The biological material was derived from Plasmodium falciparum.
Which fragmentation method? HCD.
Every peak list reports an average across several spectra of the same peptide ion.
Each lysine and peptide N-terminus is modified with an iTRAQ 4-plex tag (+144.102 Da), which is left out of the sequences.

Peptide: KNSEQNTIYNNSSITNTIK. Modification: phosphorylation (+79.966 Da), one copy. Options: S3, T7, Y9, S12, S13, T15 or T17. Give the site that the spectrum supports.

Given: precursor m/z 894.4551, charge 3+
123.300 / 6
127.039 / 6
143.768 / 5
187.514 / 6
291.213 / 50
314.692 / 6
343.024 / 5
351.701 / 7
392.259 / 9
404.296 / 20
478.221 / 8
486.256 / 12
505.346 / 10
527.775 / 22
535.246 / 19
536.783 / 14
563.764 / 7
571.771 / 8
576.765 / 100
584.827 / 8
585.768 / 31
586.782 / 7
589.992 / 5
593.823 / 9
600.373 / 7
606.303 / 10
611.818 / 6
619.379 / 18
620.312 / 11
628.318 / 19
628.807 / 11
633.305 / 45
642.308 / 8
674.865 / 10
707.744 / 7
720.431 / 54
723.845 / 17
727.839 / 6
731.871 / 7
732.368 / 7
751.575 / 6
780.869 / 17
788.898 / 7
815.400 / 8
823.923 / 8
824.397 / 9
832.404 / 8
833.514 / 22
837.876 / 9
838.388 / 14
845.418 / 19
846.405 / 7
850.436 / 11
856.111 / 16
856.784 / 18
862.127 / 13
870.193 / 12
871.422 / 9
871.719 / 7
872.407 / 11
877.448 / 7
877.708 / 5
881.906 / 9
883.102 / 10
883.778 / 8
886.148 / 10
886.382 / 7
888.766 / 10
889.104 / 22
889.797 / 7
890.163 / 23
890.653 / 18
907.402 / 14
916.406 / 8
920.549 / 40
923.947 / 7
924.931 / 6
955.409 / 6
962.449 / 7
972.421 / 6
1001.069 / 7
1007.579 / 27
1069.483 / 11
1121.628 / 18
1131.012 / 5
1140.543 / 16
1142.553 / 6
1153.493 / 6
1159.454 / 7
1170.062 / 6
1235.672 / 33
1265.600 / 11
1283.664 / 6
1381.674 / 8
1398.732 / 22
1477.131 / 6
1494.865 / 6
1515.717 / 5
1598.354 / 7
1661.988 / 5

ion(s): b5++ at 478.221, b6++ at 535.246 and b6 at 1069.483 | fits: S3 | does not fit: T7. Take b6++ at 535.246, b7++ at 585.768 and y11 at 1398.732: this evidence fits S3 and not Y9. On the basis of b7++ at 585.768, y8 at 1007.579 and y10 at 1235.672, the site that fits is S3, not S12. The peptide is KNS[Phospho]EQNTIYNNSSITNTIK, with the modification on S3.

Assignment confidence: firm, 99%
Assigned peaks: 291.213 [y1]; 404.296 [y2]; 478.221 [b5++]; 486.256 [b6-H3PO4++]; 505.346 [y3]; 535.246 [b6++]; 536.783 [b7-H3PO4++]; 576.765 [b7-H2O++]; 585.768 [b7++]; 600.373 [b3-H3PO4]; 619.379 [y4]; 633.305 [b8-H2O++]; 642.308 [b8++]; 674.865 [b9-H3PO4++]; 720.431 [y5]; 723.845 [b9++]; 731.871 [b10-H3PO4++]; 732.368 [b10-H3PO4++ 13C]; 780.869 [b10++]; 788.898 [b11-H3PO4++]; 832.404 [b12-H3PO4++]; 833.514 [y6]; 837.876 [b11++]; 838.388 [b11++ 13C]; 872.407 [b12-H2O++]; 888.766 [precursor-NH3+++]; 889.104 [precursor-NH3+++ 13C]; 916.406 [b13-NH3++]; 920.549 [y7]; 924.931 [b13++]; 1007.579 [y8]; 1069.483 [b6]; 1121.628 [y9]; 1131.012 [b17-NH3++]; 1153.493 [b7-NH3]; 1235.672 [y10]; 1265.600 [b8-H2O]; 1381.674 [y11-NH3]; 1398.732 [y11]